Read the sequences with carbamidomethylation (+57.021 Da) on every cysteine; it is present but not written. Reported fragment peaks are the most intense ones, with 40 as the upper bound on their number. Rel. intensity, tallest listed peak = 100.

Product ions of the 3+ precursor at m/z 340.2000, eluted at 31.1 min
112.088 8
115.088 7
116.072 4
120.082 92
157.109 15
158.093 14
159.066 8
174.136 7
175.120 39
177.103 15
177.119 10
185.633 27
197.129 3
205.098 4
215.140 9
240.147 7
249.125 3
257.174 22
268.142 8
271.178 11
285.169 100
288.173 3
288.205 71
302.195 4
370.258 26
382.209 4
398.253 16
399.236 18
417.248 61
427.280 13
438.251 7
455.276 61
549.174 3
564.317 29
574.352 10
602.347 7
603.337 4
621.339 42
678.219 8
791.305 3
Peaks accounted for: imm R-NH3 at 112.088, imm F at 120.082, y1-H2O at 157.109, y1-NH3 at 158.093, y1 at 175.120, int. GF-CO at 177.103, int. GF at 205.098, a2 at 257.174, b2-NH3 at 268.142, y2-NH3 at 271.178, b2 at 285.169, y2 at 288.205, a3 at 370.258, b3 at 398.253, y3-H2O at 399.236, y3 at 417.248, a4 at 427.280, b4-NH3 at 438.251, b4 at 455.276, y4 at 564.317, a5 at 574.352, b5 at 602.347, y5 at 621.339
Call: RQIGFEIR (very high)
Mods: none
Molecular formula: C45H75N15O12
Monoisotopic mass: 1017.5720 Da
Matched intensity: 86%
Protein match: Dedicator of cytokinesis protein 1 (DOCK1, Q14185)
Position in protein: 1060-1067

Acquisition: Organism(s): Homo sapiens. The proteins had been digested by trypsin. Acquired with HCD fragmentation.